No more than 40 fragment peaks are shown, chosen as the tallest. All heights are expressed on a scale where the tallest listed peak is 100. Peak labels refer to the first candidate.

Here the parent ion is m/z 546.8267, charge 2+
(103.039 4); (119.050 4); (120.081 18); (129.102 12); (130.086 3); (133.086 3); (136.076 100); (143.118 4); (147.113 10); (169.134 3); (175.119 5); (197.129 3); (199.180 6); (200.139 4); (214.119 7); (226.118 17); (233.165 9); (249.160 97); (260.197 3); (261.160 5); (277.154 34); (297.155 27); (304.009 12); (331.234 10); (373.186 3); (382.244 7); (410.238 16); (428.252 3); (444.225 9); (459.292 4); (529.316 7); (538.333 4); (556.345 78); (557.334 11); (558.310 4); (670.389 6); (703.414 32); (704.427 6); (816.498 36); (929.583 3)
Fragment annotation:
  147.113 y(1) +K
  260.197 y(2) +L
  331.234 y(3) +A
  459.292 y(4) +Q
  556.345 y(5) +P
  703.414 y(6) +F
  816.498 y(7) +I
  929.583 y(8) +I
  277.154 b(2) +YI
  129.102 y(1)-H2O
  130.086 y(1)-NH3
  249.160 a(2)
  226.118 int PQ
  233.165 int IF-CO
  261.160 int IF
  297.155 int PQA
  373.186 int FPQ
  410.238 int PQAL
  444.225 int FPQA
  120.081 F immonium
  136.076 Y immonium
Match: YIIFPQALK
ID confidence: 0.99
Not ruled out: none in contention
Formula: C55H85N11O12; Monoisotopic mass: 1091.6379 Da; Matched intensity: 84%; Backbone bonds with an ion: 8 of 8; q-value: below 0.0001; Measured neutral mass: 1091.639 Da; Residues whose order the peaks leave open: none

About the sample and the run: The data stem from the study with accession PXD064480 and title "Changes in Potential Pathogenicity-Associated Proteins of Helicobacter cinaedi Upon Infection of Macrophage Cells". The material is from Helicobacter cinaedi CCUG 18818 = ATCC BAA-847. Sample conditions: strain: ATCC BAA-847. The peptides result from digestion with trypsin. Recorded on Q Exactive HF.